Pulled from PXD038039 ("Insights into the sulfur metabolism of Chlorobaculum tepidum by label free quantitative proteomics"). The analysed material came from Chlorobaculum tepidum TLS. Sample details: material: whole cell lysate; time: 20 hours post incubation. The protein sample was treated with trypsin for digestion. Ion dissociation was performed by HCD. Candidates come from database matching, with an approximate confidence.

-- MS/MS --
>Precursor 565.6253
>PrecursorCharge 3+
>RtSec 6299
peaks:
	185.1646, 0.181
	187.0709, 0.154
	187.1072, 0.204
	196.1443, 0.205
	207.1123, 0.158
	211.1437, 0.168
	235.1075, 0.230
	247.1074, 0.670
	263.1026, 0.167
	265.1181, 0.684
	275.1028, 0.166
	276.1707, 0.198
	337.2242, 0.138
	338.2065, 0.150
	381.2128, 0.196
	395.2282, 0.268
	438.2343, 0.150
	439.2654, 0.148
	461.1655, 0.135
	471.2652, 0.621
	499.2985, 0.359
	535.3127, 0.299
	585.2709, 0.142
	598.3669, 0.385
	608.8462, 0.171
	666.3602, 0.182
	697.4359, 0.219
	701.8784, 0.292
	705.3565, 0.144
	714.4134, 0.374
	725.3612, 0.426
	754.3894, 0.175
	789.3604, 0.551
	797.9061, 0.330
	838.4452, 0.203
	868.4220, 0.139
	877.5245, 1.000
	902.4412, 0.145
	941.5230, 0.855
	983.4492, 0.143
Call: EYADFKPM(+15.99)VVINPR (secure)
Precursor error: +2.5 ppm | Intensity explained: 48% | Protein's organism: Chlorobaculum tepidum | Residues whose order the peaks leave open: E1-Y2, P7-M8, I11-R14
Ions assigned: 265.1181 (a2) | 275.1028 (b2-18) | 439.2654 (y8-64(2+)) | 461.1655 (b4-18) | 471.2652 (y8(2+)) | 499.2985 (y4) | 535.3127 (y9(2+)) | 598.3669 (y5) | 608.8462 (y10(2+)) | 666.3602 (y11(2+)) | 697.4359 (y6) | 701.8784 (y12(2+)) | 877.5245 (y8-64) | 941.5230 (y8)